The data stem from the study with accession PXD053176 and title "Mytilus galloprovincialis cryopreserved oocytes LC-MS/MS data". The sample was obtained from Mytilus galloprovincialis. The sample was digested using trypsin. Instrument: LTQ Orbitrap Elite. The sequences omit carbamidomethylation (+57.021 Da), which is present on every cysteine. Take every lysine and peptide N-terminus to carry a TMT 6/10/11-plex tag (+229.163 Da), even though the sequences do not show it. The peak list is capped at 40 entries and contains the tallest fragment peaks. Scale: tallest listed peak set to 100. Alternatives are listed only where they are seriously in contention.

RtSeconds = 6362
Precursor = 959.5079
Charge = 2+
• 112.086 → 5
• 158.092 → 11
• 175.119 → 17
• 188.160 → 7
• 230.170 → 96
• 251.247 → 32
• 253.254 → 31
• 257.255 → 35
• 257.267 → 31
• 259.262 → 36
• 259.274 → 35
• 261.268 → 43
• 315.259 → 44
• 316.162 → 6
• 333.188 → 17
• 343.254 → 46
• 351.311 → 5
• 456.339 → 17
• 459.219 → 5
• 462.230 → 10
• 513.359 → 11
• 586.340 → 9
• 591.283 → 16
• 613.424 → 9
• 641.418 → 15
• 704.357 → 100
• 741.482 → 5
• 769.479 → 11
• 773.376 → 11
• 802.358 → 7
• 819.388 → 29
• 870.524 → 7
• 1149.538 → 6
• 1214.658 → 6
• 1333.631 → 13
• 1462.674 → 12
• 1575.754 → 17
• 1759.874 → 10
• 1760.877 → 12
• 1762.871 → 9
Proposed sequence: ILGQQTQTN[+0.9840]LEETGR
How sure: 99%
Other possibilities: none close
Mods: deamidation on N9
Monoisotopic mass: 1917.0006 Da
Bond coverage: 11 of 14
Protein: ATP synthase subunit alpha (MGAL_10B056553, A0A8B6CRC1)
Location: 57-71
Species: Mytilus galloprovincialis
Precursor neutral mass: 1917.001 Da
Order not shown by the fragments: Q7-T8, L10-E11, T13-G14
Annotation: 112.086 is immonium R-NH3, 158.092 is y(1)-NH3, 175.119 is y(1), 230.170 is intact tag, 315.259 is a(1), 316.162 is y(3)-NH3, 333.188 is y(3), 343.254 is b(1), 456.339 is b(2), 459.219 is internal QTQT, 462.230 is y(4), 513.359 is b(3), 613.424 is a(4), 641.418 is b(4), 704.357 is y(6), 741.482 is a(5), 769.479 is b(5), 802.358 is y(7)-NH3, 819.388 is y(7), 870.524 is b(6), 1149.538 is y(10), 1214.658 is b(9), 1462.674 is y(13), 1575.754 is y(14)